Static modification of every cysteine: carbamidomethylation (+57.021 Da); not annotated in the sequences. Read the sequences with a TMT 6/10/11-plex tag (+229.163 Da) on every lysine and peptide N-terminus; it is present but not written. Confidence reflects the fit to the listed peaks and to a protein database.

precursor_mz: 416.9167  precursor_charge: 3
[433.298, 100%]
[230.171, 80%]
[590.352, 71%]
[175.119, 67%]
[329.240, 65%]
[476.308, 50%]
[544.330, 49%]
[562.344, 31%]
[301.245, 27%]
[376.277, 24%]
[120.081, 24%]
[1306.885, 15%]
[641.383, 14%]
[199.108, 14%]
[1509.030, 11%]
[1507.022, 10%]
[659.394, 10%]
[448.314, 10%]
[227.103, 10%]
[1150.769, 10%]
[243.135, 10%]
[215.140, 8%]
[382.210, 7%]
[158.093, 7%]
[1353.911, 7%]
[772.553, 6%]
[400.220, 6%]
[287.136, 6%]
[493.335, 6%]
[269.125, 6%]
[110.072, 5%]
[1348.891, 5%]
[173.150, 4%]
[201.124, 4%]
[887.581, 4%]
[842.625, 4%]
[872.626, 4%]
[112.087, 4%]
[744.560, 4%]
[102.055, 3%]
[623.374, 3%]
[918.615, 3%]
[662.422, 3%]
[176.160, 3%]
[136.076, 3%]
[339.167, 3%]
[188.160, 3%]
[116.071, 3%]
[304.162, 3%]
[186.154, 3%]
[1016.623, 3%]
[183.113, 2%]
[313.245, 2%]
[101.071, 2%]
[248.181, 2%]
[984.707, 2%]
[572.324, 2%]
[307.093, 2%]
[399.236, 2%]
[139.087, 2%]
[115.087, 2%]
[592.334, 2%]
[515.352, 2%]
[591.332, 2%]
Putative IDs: {"VFNPEGK": 0.98}
Chemical formula: C52[13C]8H95N11[15N]2O15; Matched intensity: 68%; Observed mass: 1247.728 Da; Residues the ladder does not order: none
Explained peaks: 433.298: y(2), 230.171: cleaved tag, 590.352: b(3), 329.240: b(1), 476.308: b(2), 544.330: y(3)-H2O, 562.344: y(3), 301.245: a(1), 376.277: y(1), 120.081: Imm-F, 641.383: y(4)-H2O, 199.108: internal-PE-CO, 659.394: y(4), 448.314: a(2), 227.103: internal-PE, 102.055: Imm-E

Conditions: The sample was obtained from Homo sapiens. Sample conditions: strain: iPSC line with NKX2-1 GFP and SFTPC tdTomato reporters; material: iPSC-derived alveolar epithelial type 2 cells; genotype: doxycycline-inducible KRAS G12D in AAVS1; extract: whole proteome; tmt mix: doxycycline vs vehicle. Proteins were proteolysed with trypsin. Analysis was carried out on Q Exactive HF-X. The peak lists were processed by MaxQuant, which moves fragments of known charge to their 1+ m/z.